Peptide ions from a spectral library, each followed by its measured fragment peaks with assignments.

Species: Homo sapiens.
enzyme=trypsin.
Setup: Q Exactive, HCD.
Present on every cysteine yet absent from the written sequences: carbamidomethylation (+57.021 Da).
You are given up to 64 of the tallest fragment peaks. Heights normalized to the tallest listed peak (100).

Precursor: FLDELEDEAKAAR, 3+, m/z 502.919
[102.055, 3%] <immonium E>,[103.054, 3%],[120.081, 100%] <immonium F>,[129.102, 5%],[133.086, 11%],[175.119, 7%] <y1>,[177.112, 3%],[181.060, 3%],[197.128, 2%],[199.071, 2%]
[201.123, 2%] <int(LD-CO)>,[208.701, 2%],[215.139, 7%] <int(EL-CO)>,[217.082, 16%] <int(DE-CO)>,[229.118, 6%] <int(LD)>,[233.164, 44%] <a2>,[243.134, 5%] <int(EL)>,[245.076, 35%] <int(DE)>,[246.156, 4%] <y2>,[261.160, 7%] <b2>
[303.877, 2%],[312.155, 2%],[314.182, 3%] <y6-H2O++>,[317.193, 11%] <y3>,[330.165, 2%],[340.150, 2%] <int(LDE-H2O)>,[358.160, 14%] <int(LDE)>,[376.186, 2%] <b3>,[380.700, 5%] <y7++>,[436.216, 5%] <y8-H2O++>
[445.221, 8%] <y8++>,[445.287, 9%] <y4>,[483.752, 2%],[487.203, 3%] <int(DELE)>,[516.324, 11%] <y5>,[557.279, 7%] <y10-H2O++>,[566.284, 7%] <y10++>,[614.794, 2%] <y11-H2O++>,[623.797, 24%] <y11++>,[627.356, 2%] <y6-H2O>
[645.366, 13%] <y6>,[680.338, 4%] <y12++>,[742.384, 2%] <y7-H2O>,[760.392, 33%] <y7>,[871.425, 6%] <y8-H2O>,[889.435, 36%] <y8>,[984.511, 2%] <y9-H2O>,[1002.518, 14%] <y9>,[1131.567, 2%] <y10>
Match probability: 0.99

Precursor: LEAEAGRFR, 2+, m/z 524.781
[102.055, 5%] <immonium E>,[110.071, 31%],[129.102, 82%],[130.086, 23%],[136.076, 11%],[143.118, 52%],[147.113, 26%],[155.118, 9%],[166.061, 13%],[171.113, 7%]
[175.087, 45%],[175.119, 15%] <y1>,[186.124, 8%],[201.087, 6%],[207.124, 6%],[215.139, 21%] <a2>,[223.155, 8%],[226.120, 5%],[226.155, 100%],[235.119, 53%]
[243.134, 21%] <b2>,[251.150, 12%],[252.109, 13%],[262.140, 11%],[267.109, 5%],[298.691, 5%],[299.208, 9%],[303.677, 10%] <y5++>,[314.170, 5%] <b3>,[322.129, 5%]
[333.191, 6%],[340.140, 13%],[354.249, 7%],[364.161, 12%],[396.259, 8%],[403.717, 29%] <y7++>,[409.129, 15%],[425.203, 5%] <b4-H2O>,[427.139, 7%],[430.687, 15%]
[439.693, 11%],[454.182, 6%],[455.135, 8%],[458.239, 6%],[460.245, 5%],[468.237, 8%] <y8++>,[496.317, 5%],[518.286, 8%] <y4-NH3>,[530.199, 11%],[539.245, 21%]
[589.320, 10%] <y5-NH3>,[676.304, 26%],[714.261, 6%],[718.362, 6%] <y6-NH3>,[732.272, 6%],[789.399, 19%] <y7-NH3>,[806.426, 12%] <y7>,[850.373, 5%],[860.365, 7%],[878.376, 15%]
[892.449, 5%],[918.441, 9%] <y8-NH3>,[921.408, 6%],[935.470, 5%] <y8>
Match probability: 0.99

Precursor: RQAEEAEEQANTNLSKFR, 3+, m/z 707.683
[101.071, 21%] <immonium Q>,[102.055, 42%] <immonium E>,[110.071, 7%],[129.066, 10%],[129.102, 20%],[143.118, 22%],[147.076, 6%],[171.113, 10%],[175.119, 20%] <y1>,[201.087, 9%] <int(AE)>
[204.134, 10%],[216.098, 8%] <int(NT)>,[239.114, 8%],[240.098, 16%] <int(EQ-H2O)>,[241.082, 9%] <int(EE-H2O)>,[258.108, 10%] <int(EQ)>,[259.092, 9%] <int(EE)>,[275.171, 11%],[322.187, 16%] <y2>,[343.166, 7%] <b6++>
[346.209, 9%],[407.688, 12%] <b7++>,[433.248, 10%] <y7++>,[450.281, 9%] <y3>,[472.208, 13%] <b8++>,[485.246, 17%] <b4>,[490.268, 10%] <y8++>,[525.788, 7%] <y9++>,[537.313, 35%] <y4>,[571.756, 11%] <b10++>
[614.288, 44%] <b5>,[650.397, 21%] <y5>,[657.333, 8%] <a6>,[664.295, 8%],[679.305, 6%] <b12++>,[679.386, 10%],[685.325, 60%] <b6>,[696.336, 7%],[702.007, 15%] <precursor-NH3+++>,[709.857, 7%] <y12-H2O++>
[731.402, 10%],[747.413, 6%] <y6-NH3>,[764.440, 36%] <y6>,[786.373, 12%] <a7>,[814.367, 100%] <b7>,[818.435, 30%],[832.904, 11%],[865.488, 42%] <y7>,[915.414, 15%] <a8>,[943.409, 63%] <b8>
[944.996, 7%],[962.506, 21%] <y8-NH3>,[965.505, 22%],[976.996, 10%],[979.530, 63%] <y8>,[991.496, 18%],[1033.542, 21%] <y9-NH3>,[1050.567, 50%] <y9>,[1071.466, 26%] <b9>,[1114.512, 9%] <a10>
[1142.504, 19%] <b10>,[1161.601, 11%] <y10-NH3>,[1178.625, 11%] <y10>,[1256.538, 7%] <b11>
Match probability: 0.99